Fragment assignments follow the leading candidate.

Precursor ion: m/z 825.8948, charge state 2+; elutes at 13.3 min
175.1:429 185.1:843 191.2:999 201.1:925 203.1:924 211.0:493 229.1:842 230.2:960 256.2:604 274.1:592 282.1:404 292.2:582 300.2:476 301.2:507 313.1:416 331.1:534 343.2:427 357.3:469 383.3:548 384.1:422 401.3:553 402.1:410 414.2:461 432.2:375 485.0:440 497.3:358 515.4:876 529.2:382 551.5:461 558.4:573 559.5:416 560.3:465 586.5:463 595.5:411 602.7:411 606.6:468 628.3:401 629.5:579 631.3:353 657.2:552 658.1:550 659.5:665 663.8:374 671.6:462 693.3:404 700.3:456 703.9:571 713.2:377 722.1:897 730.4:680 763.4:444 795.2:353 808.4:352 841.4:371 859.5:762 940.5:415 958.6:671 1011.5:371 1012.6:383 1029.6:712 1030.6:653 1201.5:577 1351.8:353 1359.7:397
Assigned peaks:
191.2: y2
201.1: a2
229.1: b2
292.2: y3
300.2: b3
383.3: b4-H2O
401.3: b4
693.3: y8
841.4: b8-H2O
859.5: b8
940.5: b9-H2O
958.6: b9
1011.5: b10-H2O
1029.6: b10
1201.5: b12
1351.8: y14
1359.7: b14
Call: EVATKTNDVAGDGTTTA (high)
Modifications: none; Theoretical neutral mass: 1649.7744 Da; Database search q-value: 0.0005; Protein: Chaperonin GroEL (groEL, B8I5W0); Position in protein: 75-91; Taxon: Ruminiclostridium cellulolyticum; Observed mass: 1649.775 Da; Termini: one end was not made by the enzyme

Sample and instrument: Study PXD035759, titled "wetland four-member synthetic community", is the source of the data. Protein cleavage by trypsin. Mass spectrometer LTQ Orbitrap Elite, fragmentation HCD. Fragment tolerance: 0.5 m/z.